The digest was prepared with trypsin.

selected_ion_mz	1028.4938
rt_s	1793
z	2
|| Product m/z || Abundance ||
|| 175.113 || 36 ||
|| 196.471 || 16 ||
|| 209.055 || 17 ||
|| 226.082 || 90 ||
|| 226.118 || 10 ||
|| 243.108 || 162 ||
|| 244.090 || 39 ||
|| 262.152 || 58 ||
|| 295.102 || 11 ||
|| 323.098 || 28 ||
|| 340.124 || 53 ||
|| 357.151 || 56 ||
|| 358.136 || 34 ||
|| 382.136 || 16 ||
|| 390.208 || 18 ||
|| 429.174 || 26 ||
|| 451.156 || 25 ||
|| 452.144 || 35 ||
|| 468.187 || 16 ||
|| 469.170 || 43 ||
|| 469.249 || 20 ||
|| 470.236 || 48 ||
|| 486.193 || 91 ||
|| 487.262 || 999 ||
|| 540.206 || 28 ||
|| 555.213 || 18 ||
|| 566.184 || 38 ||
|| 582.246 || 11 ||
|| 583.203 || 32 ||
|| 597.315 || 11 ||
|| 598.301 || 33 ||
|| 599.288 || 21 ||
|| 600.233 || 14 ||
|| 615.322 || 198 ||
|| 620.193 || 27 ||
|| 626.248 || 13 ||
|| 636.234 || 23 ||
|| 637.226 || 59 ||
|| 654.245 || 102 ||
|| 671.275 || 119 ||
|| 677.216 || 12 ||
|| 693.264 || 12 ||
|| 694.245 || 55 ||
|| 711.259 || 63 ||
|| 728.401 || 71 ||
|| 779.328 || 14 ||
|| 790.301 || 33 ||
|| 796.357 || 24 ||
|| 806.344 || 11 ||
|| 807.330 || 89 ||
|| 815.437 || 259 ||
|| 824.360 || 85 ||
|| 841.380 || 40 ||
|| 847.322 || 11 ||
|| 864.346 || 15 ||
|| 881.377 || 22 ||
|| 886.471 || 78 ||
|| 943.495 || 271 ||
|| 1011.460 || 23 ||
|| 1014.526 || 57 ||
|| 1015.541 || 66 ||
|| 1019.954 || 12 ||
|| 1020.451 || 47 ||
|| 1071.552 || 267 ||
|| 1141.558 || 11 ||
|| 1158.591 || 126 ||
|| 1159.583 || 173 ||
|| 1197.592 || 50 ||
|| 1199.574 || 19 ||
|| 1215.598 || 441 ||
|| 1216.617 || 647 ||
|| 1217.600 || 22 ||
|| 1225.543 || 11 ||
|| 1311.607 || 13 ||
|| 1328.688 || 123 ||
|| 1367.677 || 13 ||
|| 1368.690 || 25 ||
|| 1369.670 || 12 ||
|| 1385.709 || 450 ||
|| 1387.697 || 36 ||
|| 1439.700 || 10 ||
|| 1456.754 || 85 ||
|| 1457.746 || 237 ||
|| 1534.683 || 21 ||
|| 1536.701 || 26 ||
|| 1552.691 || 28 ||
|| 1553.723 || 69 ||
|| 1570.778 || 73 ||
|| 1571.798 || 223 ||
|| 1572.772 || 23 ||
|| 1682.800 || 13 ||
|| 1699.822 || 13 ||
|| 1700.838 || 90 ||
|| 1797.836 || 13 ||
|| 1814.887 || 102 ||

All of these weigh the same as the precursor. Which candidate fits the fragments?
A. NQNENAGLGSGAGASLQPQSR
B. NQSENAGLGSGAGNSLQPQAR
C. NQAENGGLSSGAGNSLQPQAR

(A)
Number of matched b and y ions: 23 for A, 2 for B and 4 for C.

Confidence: 99%
Ion assignments: 487.26 -> y4; 1385.71 -> y15; 1215.60 -> y13; 943.50 -> y9; 1071.55 -> y11; 815.44 -> y7; 615.32 -> y5; 243.11 -> b2; 1158.59 -> y12; 1328.69 -> y14; 671.28 -> b6; 654.25 -> b6-NH3; 486.19 -> b4; 226.08 -> b2-NH3; 824.36 -> b8-NH3; 1456.75 -> y16; 886.47 -> y8; 1570.78 -> y17; 728.40 -> y6; 711.26 -> b7-NH3; 262.15 -> y2; 1014.53 -> y10; 357.15 -> b3; 340.12 -> b3-NH3; 1197.59 -> y13-H2O; 470.24 -> y4-NH3; 469.17 -> b4-NH3; 841.38 -> b8; 358.14 -> int. NEN; 598.30 -> y5-NH3; 583.20 -> b5-NH3; 1552.69 -> b17-NH3; 429.17 -> int. NENA; 1368.69 -> y15-NH3; 881.38 -> b9-NH3; 469.25 -> y4-H2O; 390.21 -> y3; 468.19 -> b4-H2O; 600.23 -> b5; 1699.82 -> y18; 1367.68 -> y15-H2O; 1682.80 -> y18-NH3; 597.32 -> y5-H2O; 1141.56 -> y12-NH3; 226.12 -> int. QP; 1439.70 -> y16-NH3